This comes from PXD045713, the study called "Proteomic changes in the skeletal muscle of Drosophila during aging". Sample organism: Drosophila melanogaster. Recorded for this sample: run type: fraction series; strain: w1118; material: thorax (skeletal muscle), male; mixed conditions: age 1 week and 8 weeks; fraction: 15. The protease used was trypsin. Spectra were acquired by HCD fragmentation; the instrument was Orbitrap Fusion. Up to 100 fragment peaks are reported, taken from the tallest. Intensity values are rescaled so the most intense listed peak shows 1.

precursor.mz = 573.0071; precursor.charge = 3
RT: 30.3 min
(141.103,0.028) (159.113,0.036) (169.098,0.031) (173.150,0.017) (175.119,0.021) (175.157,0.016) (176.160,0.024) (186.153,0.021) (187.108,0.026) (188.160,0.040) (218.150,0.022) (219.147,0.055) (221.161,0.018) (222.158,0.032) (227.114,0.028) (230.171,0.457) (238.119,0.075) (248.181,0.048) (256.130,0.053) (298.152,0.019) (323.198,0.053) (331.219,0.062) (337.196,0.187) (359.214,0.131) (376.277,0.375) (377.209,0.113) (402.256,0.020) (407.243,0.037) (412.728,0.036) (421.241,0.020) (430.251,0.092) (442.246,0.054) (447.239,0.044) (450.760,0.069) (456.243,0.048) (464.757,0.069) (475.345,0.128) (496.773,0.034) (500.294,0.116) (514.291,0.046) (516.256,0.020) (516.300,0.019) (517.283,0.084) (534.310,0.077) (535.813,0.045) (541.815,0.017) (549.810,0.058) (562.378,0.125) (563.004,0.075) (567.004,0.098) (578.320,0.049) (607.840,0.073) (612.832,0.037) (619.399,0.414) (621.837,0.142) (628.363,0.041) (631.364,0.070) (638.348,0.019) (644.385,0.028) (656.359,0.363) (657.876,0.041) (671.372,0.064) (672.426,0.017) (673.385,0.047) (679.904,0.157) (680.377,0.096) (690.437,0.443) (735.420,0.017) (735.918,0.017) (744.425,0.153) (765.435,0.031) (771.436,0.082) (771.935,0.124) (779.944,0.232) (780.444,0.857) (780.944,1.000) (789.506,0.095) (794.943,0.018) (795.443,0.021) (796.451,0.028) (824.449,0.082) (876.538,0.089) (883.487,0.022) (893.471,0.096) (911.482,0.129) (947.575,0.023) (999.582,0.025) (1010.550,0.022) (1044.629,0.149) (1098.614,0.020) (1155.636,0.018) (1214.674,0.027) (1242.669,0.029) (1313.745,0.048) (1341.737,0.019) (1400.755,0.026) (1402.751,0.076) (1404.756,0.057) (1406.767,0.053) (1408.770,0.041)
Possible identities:
1) [TMT6plex]-EASRPASVAGSVK[TMT6plex]: 0.99
Mods: a TMT 6/10/11-plex tag on the N-terminus and a TMT 6/10/11-plex tag on K13 | Molecular formula: C68[13C]8H131N19[15N]2O23 | Calculated mass: 1715.9936 Da | Mass error: +3.4 ppm | Explained intensity: 53% | Cleavages seen: 12 of 12 | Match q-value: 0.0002 | From protein: Microtubule-associated protein futsch (futsch, Q9W596) | Species: Drosophila melanogaster | Stretches of unproven order: none
Annotation: cleaved tag = 230.171 | y_5 = 690.437 | y_4 = 619.399 | y_1 = 376.277 | b_4-NH3 = 656.359 | b_4^2 = 337.196 | y_12^2 = 679.904 | y_9 = 1044.629 | b_11^2 = 621.837 | b_1 = 359.214 | b_7-NH3 = 911.482 | y_2 = 475.345 | y_3 = 562.378 | b_5-NH3^2 = 377.209 | p-H2O^3 = 567.004 | y_6 = 789.506 | b_2 = 430.251 | y_7 = 876.538 | b_3 = 517.283 | b_6-NH3 = 824.449 | internal-PAS-H2O = 238.119 | b_7^2 = 464.757 | b_12^2 = 671.372 | a_1 = 331.219 | b_9^2 = 549.810 | internal-PAS = 256.130 | b_10^2 = 578.320 | b_7-NH3^2 = 456.243 | a_12 = 1313.745 | b_4 = 673.385 | b_8^2 = 514.291 | b_11-H2O^2 = 612.832 | b_6-NH3^2 = 412.728 | internal-SV-CO = 159.113 | internal-PA = 169.098 | b_11 = 1242.669 | y_11^2 = 644.385 | internal-PA-CO = 141.103 | a_11 = 1214.674 | internal-SV = 187.108 | y_8 = 947.575 | b_8-NH3 = 1010.550 | a_2 = 402.256 | b_9 = 1098.614 | b_6^2 = 421.241 | b_12 = 1341.737 | b_10 = 1155.636 | y_5-H2O = 672.426